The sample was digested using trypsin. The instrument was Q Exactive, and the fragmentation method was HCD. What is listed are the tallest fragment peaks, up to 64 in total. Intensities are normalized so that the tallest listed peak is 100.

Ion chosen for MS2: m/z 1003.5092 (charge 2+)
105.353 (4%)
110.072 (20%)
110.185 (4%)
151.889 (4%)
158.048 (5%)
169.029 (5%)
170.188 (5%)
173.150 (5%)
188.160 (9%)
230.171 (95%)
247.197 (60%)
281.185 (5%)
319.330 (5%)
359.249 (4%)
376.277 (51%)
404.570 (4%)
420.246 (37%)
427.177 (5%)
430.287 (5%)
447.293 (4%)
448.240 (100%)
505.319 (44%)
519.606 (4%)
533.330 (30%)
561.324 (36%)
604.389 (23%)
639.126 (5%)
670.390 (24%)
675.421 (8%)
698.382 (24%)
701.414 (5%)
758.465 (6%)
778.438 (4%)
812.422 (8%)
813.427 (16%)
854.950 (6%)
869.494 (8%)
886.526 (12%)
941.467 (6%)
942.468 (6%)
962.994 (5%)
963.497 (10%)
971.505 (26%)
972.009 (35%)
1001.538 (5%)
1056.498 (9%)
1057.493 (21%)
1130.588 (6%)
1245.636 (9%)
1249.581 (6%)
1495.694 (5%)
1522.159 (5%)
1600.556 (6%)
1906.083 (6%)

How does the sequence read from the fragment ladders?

The neutral mass is 2005.004 Da for the 2+ precursor at m/z 1003.5092.

y ions, from the C-terminus, starting at water plus a proton (19.018):
y1 376.277: +357.259 = K(+229.16)
y2 505.319: +129.042 = E
y3 604.389: +99.070 = V
y4 675.421: +71.032 = A
From: last y ion; to: whole peptide (MH+); difference: 1330.59 = an unassigned stretch

In the b series, reading runs from the N-terminus and begins at a proton (1.007):
b(n) 448.240: +447.233 = a gap that may be A + M(+15.99), or M + S, after taking off the terminal +229.16 (this step gives no order)
b(n) 561.324: +113.084 = L/I
b(n) 698.382: +137.058 = H
b(n) 812.422: +114.040 = N
b(n) 941.467: +129.045 = E
b(n) 1056.498: +115.031 = D

Given the precursor mass, the b ion at 1056.498 and the y ion at 675.421 break bonds that are 275.10 apart: a gap that may be M(+15.99) + Q (this step gives no order)

Together the steps give [447.233 Da]LHNED[275.10 Da]AVEK(tmt), with each open stretch written as its mass. Mass does not tell L from I, so L stands for either.

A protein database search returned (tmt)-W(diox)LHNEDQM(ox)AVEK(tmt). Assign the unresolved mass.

The gap of 447.233 is (tmt)-W(diox), calculated 447.232.
The gap of 275.10 is QM(ox), calculated 275.094.
Peptide mass: 2004.998 Da (calculated).

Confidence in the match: 0.90
Explained peaks: 376.277 y1, 505.319 y2, 604.389 y3, 675.421 y4, 448.240 b1, 561.324 b2, 698.382 b3, 812.422 b4, 941.467 b5, 1056.498 b6, 359.249 y1-NH3, 758.465 y5-CH4SO, 886.526 y6-CH4SO, 1130.588 y8-CH4SO, 420.246 a1, 533.330 a2, 670.390 a3, 971.505 precursor-CH4SO 2+, 110.072 imm. H, 230.171 cleaved tag, 942.468 b5 13C, 972.009 precursor-CH4SO 2+ 13C